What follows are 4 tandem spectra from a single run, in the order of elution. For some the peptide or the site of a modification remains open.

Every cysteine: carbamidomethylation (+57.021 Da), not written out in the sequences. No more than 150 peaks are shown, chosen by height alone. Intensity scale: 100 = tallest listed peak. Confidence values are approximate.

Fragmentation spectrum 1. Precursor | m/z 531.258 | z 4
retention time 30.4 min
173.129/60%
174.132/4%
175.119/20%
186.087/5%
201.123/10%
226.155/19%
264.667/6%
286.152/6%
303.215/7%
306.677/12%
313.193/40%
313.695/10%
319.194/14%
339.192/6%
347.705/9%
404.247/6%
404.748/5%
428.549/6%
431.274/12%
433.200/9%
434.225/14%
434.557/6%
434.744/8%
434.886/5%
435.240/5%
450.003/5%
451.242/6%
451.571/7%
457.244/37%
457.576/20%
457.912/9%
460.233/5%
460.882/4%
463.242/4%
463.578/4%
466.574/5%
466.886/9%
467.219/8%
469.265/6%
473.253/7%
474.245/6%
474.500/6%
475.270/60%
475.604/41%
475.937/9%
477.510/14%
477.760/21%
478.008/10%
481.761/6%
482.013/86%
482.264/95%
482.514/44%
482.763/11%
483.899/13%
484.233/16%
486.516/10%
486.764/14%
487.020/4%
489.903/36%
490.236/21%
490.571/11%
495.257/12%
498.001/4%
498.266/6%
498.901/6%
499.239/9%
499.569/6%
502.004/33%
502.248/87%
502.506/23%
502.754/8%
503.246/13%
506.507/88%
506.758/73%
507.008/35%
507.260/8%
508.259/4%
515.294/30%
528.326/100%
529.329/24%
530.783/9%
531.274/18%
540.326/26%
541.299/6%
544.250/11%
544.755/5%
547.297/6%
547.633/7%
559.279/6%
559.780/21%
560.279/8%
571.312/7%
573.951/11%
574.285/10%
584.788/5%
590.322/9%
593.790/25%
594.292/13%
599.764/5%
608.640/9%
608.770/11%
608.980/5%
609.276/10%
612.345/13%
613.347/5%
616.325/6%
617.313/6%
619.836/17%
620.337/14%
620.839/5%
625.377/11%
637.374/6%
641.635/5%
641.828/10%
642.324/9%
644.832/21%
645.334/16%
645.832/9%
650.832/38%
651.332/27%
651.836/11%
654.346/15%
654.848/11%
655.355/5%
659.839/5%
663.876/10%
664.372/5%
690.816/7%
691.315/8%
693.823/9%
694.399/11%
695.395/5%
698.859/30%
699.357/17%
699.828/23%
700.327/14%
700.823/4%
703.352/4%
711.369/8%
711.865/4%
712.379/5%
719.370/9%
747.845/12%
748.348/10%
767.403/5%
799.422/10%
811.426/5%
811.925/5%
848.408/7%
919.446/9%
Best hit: SLSDPKPLS[Phospho]PTAEESAKER
Probability correct: 0.98
Other possibilities: none close
Theoretical neutral mass: 2120.9991 Da; Bonds covered: 9 of 18; Protein match: Protein bassoon (Bsn, O88737)
Assignments: 175.12 = y1; 590.32 = y5; 719.37 = y6; 848.41 = y7; 919.45 = y8; 460.23 = y8(2+); 559.28 = y10(2+); 747.85 = y13(2+); 498.90 = y13(3+); 573.95 = y15(3+); 201.12 = b2; 286.15 = y2-H2O; 593.79 = y11-H3PO4(2+); 690.82 = y12-NH3(2+); 698.86 = y13-H3PO4(2+); 811.43 = y15-H3PO4(2+); 693.82 = b13-NH3(2+); 173.13 = a2; 506.76 = precursor-H3PO4(4+); 174.13 = a2+i; 499.24 = y13(3+)+i; 499.57 = y13(3+)+2i; 507.01 = precursor-H3PO4(4+)+i; 507.26 = precursor-H3PO4(4+)+2i; 574.29 = y15(3+)+i; 594.29 = y11-H3PO4(2+)+i; 691.32 = y12-NH3(2+)+i; 699.36 = y13-H3PO4(2+)+i; 748.35 = y13(2+)+i; 811.93 = y15-H3PO4(2+)+i

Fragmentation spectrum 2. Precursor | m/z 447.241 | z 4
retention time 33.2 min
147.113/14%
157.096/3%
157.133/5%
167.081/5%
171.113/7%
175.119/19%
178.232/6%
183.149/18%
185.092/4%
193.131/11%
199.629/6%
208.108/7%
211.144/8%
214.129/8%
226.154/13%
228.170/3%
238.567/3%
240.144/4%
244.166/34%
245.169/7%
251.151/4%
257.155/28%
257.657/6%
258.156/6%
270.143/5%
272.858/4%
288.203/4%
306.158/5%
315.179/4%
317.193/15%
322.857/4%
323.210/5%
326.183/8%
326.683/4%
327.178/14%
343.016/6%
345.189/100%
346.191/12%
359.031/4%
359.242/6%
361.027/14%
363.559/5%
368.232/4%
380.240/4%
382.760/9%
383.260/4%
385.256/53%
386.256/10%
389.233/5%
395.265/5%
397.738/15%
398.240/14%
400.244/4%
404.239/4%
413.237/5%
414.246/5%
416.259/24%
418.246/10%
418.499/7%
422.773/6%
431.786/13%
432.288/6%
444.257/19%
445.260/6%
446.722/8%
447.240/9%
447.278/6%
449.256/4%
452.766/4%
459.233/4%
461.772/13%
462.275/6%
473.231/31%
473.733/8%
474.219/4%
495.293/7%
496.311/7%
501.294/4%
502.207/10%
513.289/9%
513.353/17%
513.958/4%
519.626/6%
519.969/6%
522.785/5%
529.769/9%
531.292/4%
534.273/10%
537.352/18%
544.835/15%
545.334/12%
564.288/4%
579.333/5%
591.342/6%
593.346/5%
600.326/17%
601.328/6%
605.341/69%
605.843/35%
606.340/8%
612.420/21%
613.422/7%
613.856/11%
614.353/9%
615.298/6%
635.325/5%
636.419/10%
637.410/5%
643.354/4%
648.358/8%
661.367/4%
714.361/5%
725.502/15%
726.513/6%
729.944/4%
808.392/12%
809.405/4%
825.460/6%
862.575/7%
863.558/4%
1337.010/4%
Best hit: RTSVSS[Phospho]PEHLVKPLR
Probability correct: 0.98
Other possibilities: none close
Theoretical neutral mass: 1784.9298 Da; Bonds covered: 12 of 14; Protein match: DENN domain containing 1A (Dennd1a, A2ALU3)
Assignments: 175.12 = y1; 288.20 = y2; 385.26 = y3; 193.13 = y3(2+); 513.35 = y4; 612.42 = y5; 725.50 = y6; 862.58 = y7; 431.79 = y7(2+); 496.31 = y8(2+); 544.84 = y9(2+); 363.56 = y9(3+); 345.19 = b3; 444.26 = b4; 531.29 = b5; 368.23 = y3-NH3; 240.14 = b2-H2O; 327.18 = b3-H2O; 317.19 = a3; 416.26 = a4; 447.24 = precursor(4+); 346.19 = b3+i; 386.26 = y3+i; 432.29 = y7(2+)+i; 445.26 = b4+i; 545.33 = y9(2+)+i; 613.42 = y5+i

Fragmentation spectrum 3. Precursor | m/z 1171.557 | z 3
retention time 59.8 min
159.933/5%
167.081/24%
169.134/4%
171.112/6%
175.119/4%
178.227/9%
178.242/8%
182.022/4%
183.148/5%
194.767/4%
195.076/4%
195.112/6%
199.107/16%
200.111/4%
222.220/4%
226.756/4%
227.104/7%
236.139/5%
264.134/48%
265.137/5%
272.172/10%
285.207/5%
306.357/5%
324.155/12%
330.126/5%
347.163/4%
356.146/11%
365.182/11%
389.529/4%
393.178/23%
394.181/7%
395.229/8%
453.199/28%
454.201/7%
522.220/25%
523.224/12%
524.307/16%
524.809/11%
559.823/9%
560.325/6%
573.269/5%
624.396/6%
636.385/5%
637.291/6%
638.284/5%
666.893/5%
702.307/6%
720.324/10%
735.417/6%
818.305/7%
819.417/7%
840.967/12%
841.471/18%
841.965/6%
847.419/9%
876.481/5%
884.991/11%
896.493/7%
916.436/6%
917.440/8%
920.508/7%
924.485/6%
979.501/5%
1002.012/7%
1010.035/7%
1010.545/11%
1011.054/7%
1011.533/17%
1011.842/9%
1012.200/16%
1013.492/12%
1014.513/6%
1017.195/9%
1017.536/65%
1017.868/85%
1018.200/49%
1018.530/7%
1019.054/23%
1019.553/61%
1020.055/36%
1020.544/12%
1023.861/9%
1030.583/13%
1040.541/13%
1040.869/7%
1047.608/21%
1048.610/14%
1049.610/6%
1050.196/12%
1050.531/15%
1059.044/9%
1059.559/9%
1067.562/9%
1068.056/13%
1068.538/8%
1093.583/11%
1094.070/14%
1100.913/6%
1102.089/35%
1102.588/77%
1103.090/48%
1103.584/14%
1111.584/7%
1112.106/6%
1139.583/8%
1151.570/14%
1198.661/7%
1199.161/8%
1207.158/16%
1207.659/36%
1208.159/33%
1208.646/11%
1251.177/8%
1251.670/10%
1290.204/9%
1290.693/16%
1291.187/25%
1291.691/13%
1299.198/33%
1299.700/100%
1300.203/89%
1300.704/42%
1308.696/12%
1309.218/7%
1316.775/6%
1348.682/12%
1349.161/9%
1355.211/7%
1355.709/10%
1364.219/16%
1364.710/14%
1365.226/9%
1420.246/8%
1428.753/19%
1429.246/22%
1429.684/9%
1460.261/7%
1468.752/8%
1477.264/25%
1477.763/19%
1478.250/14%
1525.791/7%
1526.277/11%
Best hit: TPS[Phospho]PPEEPSPLPS[Phospho]PTASPNHTLAPASPAPVRPR
Probability correct: 0.55
Other possibilities: TPS[Phospho]PPEEPSPLPSPTAS[Phospho]PNHTLAPASPAPVRPR, probability 0.25; something else, probability 0.20
The peaks do not settle the modification site.
Assignments for the leading candidate: 175.12 = y1; 272.17 = y2; 624.40 = y5; 1047.61 = y10; 524.31 = y10(2+); 559.82 = y11(2+); 666.89 = y13(2+); 735.42 = y14(2+); 840.97 = y16(2+); 1019.05 = y20(2+); 199.11 = b2; 818.31 = b7; 1030.58 = y10-NH3; 1010.04 = y20-H2O(2+); 1010.55 = y20-NH3(2+); 1102.09 = y22-H3PO4(2+); 1207.16 = y24-H3PO4(2+); 1299.20 = y26-H3PO4(2+); 365.18 = b4-H3PO4; 720.32 = b7-H3PO4; 171.11 = a2; 200.11 = b2+i; 524.81 = y10(2+)+i; 560.33 = y11(2+)+i; 841.47 = y16(2+)+i; 1011.05 = y20-NH3(2+)+i; 1048.61 = y10+i; 1049.61 = y10+2i; 1102.59 = y22-H3PO4(2+)+i; 1103.09 = y22-H3PO4(2+)+2i; 1103.58 = y22-H3PO4(2+)+3i; 1207.66 = y24-H3PO4(2+)+i; 1208.16 = y24-H3PO4(2+)+2i

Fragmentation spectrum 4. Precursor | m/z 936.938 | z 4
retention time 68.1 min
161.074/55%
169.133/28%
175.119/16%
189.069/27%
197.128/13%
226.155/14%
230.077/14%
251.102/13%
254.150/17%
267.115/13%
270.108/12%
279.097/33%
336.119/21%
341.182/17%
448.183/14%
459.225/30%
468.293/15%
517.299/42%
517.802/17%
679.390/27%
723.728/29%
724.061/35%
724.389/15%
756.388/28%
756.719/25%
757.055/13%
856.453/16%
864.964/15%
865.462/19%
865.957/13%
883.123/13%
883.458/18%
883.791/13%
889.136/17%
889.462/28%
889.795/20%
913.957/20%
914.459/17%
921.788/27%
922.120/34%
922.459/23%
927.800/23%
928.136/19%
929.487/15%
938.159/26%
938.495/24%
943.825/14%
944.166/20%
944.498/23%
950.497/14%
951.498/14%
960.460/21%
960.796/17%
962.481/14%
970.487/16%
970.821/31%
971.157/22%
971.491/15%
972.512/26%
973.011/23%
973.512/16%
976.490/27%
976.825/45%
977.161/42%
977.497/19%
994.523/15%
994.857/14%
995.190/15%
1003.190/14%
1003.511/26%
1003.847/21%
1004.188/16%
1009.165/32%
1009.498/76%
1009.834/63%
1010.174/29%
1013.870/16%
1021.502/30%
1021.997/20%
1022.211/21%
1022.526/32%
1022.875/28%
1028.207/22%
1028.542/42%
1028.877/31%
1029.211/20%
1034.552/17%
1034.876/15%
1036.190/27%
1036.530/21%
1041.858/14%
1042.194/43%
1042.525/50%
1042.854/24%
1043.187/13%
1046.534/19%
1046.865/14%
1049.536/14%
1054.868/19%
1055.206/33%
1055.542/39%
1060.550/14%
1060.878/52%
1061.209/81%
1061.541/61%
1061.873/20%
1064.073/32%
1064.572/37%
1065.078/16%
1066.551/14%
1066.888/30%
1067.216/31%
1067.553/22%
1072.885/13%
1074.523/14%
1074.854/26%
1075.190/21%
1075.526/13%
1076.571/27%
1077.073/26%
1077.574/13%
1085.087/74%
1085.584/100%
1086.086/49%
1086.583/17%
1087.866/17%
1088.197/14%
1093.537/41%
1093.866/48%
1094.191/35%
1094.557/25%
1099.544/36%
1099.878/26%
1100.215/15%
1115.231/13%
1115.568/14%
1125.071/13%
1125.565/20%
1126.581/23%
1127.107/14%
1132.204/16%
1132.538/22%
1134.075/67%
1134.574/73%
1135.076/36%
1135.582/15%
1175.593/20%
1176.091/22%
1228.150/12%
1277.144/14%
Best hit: GMYDGPVFDLTTT[Phospho]PKGGTPAGSTRGS[Phospho]PTRPNPPVR
Probability correct: 0.50
Other possibilities: GMYDGPVFDLTTT[Phospho]PKGGTPAGS[Phospho]TRGSPTRPNPPVR, probability 0.15; GMYDGPVFDLTTT[Phospho]PKGGTPAGST[Phospho]RGSPTRPNPPVR, probability 0.10; GMYDGPVFDLT[Phospho]TTPKGGTPAGSTRGS[Phospho]PTRPNPPVR, probability 0.05; something else, probability 0.20
The peaks do not settle the modification site.
Assignments for the leading candidate: 175.12 = y1; 468.29 = y4; 679.39 = y6; 517.30 = y9(2+); 913.96 = y17(2+); 1021.50 = y20(2+); 1134.08 = y22(2+); 756.39 = y22(3+); 921.79 = y26(3+); 1074.52 = y30(3+); 1093.54 = y31(3+); 189.07 = b2; 864.96 = y17-H3PO4(2+); 972.51 = y20-H3PO4(2+); 1085.09 = y22-H3PO4(2+); 1125.07 = y22-H2O(2+); 1125.57 = y22-NH3(2+); 1175.59 = y23-H3PO4(2+); 161.07 = a2; 254.15 = int GPV; 270.11 = int DGP; 336.12 = int YDG; 459.23 = int PVFD; 517.80 = y9(2+)+i; 756.72 = y22(3+)+i; 757.06 = y22(3+)+2i; 865.46 = y17-H3PO4(2+)+i; 865.96 = y17-H3PO4(2+)+2i; 914.46 = y17(2+)+i; 922.12 = y26(3+)+i; 922.46 = y26(3+)+2i; 973.01 = y20-H3PO4(2+)+i; 973.51 = y20-H3PO4(2+)+2i; 1022.00 = y20(2+)+i; 1074.85 = y30(3+)+i; 1075.19 = y30(3+)+2i; 1075.53 = y30(3+)+3i; 1085.58 = y22-H3PO4(2+)+i; 1086.09 = y22-H3PO4(2+)+2i; 1086.58 = y22-H3PO4(2+)+3i; 1093.87 = y31(3+)+i; 1094.19 = y31(3+)+2i; 1134.57 = y22(2+)+i; 1135.08 = y22(2+)+2i; 1135.58 = y22(2+)+3i; 1176.09 = y23-H3PO4(2+)+i

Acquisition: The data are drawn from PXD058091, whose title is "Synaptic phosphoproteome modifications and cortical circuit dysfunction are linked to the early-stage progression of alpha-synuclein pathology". The sample derives from Mus musculus. The digesting enzyme was trypsin. Note that the data were acquired on Orbitrap Fusion Lumos with HCD fragmentation.